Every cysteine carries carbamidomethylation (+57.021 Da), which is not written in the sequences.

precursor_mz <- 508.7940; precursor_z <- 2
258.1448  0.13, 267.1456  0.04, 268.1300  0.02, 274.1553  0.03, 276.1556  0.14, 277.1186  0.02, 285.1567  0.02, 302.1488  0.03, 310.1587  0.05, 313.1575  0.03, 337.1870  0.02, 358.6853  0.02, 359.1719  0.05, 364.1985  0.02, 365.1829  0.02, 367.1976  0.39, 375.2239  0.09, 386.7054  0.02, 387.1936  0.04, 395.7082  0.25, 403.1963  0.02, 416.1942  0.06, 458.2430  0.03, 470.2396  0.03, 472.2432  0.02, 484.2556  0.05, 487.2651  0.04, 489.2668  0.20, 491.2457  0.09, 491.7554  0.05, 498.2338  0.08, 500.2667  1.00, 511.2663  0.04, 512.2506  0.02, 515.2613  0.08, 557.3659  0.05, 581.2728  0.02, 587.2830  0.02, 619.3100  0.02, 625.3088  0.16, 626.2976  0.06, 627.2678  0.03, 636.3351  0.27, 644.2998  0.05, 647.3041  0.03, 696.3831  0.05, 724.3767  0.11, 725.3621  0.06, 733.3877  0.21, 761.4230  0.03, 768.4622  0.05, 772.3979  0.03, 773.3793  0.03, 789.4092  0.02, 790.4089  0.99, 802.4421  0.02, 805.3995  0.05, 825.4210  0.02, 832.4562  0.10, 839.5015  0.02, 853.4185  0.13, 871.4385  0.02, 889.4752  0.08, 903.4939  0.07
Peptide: IAAGM[Oxidation]PLSIK
Match probability: 90%
Mods: oxidation on M5 | Theoretical neutral mass: 1015.5736 Da | Error: -0.2 ppm | Precursor neutral mass: 1015.573 Da
Assigned peaks: 557.3659: y(5); 761.4230: y(7); 768.4622: y(8)-CH4SO; 832.4562: y(8); 839.5015: y(9)-CH4SO; 903.4939: y(9)
Likely interfering peptide: QVGPFNVEK, charge 2, m/z 509.27; its peaks: 276.1556: y(2); 285.1567: b(3); 375.2239: y(3); 489.2668: y(4); 636.3351: y(5); 733.3877: y(6); 790.4089: y(7); 889.4752: y(8)

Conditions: The enzyme used for digestion was trypsin. These are HCD spectra acquired on Orbitrap Exploris 480.